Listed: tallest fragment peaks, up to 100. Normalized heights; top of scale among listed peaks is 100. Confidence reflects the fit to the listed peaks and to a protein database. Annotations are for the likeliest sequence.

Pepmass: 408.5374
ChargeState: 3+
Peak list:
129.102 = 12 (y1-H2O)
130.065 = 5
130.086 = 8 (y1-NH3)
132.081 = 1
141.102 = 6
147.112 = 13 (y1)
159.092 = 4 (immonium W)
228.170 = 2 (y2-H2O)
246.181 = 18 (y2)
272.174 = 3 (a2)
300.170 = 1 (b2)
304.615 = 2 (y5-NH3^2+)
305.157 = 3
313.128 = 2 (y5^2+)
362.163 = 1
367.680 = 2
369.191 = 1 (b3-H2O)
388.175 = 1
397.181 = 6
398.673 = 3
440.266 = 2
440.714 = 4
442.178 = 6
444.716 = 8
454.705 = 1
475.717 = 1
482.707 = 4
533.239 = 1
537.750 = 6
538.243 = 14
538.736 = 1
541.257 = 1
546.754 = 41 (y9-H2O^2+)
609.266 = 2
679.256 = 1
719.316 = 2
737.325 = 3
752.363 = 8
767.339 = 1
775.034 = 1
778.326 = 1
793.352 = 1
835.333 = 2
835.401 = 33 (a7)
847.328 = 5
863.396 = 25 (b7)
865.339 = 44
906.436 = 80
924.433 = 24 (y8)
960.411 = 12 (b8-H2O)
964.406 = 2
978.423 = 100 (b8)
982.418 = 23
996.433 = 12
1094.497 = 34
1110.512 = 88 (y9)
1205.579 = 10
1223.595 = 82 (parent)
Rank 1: LWSLVPEDVK with a calcium ion in place of two protons (+37.947 Da); the site is not settled [0.90]
Precursor neutral mass: 1222.590 Da

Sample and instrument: Organism(s): Arabidopsis thaliana. Sample details: strain: Col-0; extract: anti-YFP co-immunoprecipitate. Protease used: trypsin. The instrument used was Q Exactive. Processing: isotope clusters collapsed and converted to charge 1; other peaks left as measured.